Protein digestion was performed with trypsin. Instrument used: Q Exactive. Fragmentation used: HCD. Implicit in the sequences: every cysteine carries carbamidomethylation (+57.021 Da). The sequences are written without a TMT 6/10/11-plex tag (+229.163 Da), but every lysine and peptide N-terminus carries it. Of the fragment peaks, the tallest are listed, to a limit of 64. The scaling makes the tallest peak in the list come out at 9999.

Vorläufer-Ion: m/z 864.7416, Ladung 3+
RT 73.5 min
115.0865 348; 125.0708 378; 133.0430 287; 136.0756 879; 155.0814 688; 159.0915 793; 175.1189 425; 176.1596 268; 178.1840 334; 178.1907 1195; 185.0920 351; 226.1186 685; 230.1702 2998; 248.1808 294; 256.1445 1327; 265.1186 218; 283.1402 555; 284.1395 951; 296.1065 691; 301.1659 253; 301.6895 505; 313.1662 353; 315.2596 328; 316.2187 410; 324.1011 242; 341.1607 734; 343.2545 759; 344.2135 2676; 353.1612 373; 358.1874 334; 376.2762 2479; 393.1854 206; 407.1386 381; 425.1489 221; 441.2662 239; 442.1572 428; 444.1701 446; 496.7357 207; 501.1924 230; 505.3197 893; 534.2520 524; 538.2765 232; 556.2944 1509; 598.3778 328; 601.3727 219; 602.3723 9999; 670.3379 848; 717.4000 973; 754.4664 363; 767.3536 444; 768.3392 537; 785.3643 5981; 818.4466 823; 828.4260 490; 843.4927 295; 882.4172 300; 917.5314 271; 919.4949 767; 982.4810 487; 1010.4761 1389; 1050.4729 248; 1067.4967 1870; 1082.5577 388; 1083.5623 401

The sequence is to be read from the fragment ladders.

The precursor ion (m/z 864.7416, charge 3+) has a neutral mass of 2591.203 Da.

Reading from the C-terminal end, the y series starts at water plus a proton (19.018):
y1 376.2762: +357.2584 = K(+229.16)
y2 505.3197: +129.0435 = E
y3 602.3723: +97.0526 = P
y4 717.4000: +115.0277 = D
y5 818.4466: +101.0466 = T
y6 919.4949: +101.0483 = T
y7 1082.5577: +163.0628 = Y
Last y ion to whole peptide (MH+): 1509.65 = a gap that this step does not resolve

b series, N-terminal end first, starting from the mass of a proton (1.007):
b1 344.2135: +343.2062 = N with the terminal +229.16
b2 441.2662: +97.0527 = P
b3 556.2944: +115.0282 = D
b4 670.3379: +114.0435 = N
b5 785.3643: +115.0264 = D
b6 882.4172: +97.0529 = P
b7 1010.4761: +128.0589 = Q
b8 1067.4967: +57.0206 = G

Given the precursor mass, the b ion at 1067.4967 and the y ion at 1082.5577 break bonds that are 443.16 apart: a gap that this step does not resolve

So far the sequence reads NPDNDPQG[443.16]YTTDPEK, with masses in place of the unread parts.

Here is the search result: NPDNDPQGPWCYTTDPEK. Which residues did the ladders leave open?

PWC[Carbamidomethyl] weighs 443.163, for the gap of 443.16.
Total: 2591.200 Da calculated, 2591.203 Da from the precursor.

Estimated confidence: very strong
What each peak is: 133.0430 immonium C(cam), 136.0756 immonium Y, 155.0814 int(GP), 159.0915 immonium W, 226.1186 int(PQ), 230.1702 intact tag, 256.1445 int(PW-28), 265.1186 int(YT), 283.1402 int(PQG), 284.1395 int(PW), 296.1065 int(CY-28), 301.6895 y3^2, 316.2187 a1, 324.1011 int(CY), 341.1607 int(GPW), 344.2135 b1, 376.2762 y1, 407.1386 int(CYT-18), 425.1489 int(CYT), 441.2662 b2, 442.1572 int(PDND), 444.1701 int(PWC), 501.1924 int(GPWC), 505.3197 y2, 556.2944 b3, 602.3723 y3, 670.3379 b4, 717.4000 y4, 767.3536 b5-18, 768.3392 b5-17, 785.3643 b5, 818.4466 y5, 882.4172 b6, 919.4949 y6, 982.4810 a7, 1010.4761 b7, 1050.4729 b8-17, 1067.4967 b8, 1082.5577 y7, 1083.5623 y7 iso1